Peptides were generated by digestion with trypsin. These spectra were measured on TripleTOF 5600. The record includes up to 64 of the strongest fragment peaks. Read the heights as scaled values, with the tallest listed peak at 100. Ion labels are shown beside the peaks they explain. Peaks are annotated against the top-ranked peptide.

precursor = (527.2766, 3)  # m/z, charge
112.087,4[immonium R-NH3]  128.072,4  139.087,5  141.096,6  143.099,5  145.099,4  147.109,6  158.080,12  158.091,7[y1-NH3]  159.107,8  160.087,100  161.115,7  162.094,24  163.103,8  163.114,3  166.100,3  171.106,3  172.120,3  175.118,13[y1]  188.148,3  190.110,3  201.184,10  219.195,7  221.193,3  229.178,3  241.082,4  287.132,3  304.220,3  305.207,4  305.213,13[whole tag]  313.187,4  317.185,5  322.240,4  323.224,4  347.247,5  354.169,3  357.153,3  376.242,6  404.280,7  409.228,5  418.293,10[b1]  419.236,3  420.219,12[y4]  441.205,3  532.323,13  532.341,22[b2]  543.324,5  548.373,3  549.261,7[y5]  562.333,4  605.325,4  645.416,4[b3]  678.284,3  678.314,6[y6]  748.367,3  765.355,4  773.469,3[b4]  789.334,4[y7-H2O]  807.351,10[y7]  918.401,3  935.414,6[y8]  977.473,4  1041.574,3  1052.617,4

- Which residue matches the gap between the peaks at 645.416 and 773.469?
  Between the peaks lies a gap of 128.053, matching glutamine (Q), for which the residue mass is 128.059.

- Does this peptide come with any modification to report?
  Modified: yes (an iTRAQ 8-plex tag on the N-terminus).

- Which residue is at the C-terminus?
  Arginine (R).

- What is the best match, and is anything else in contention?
  (+304.21)-LNLQEEEGSTR
Confidence: firm, 99%

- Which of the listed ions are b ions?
  b1, b2, b3 and b4.

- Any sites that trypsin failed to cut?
  No.

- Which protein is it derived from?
  Ankyrin-3 (Ank3, G5E8K5), residues 1926 to 1936.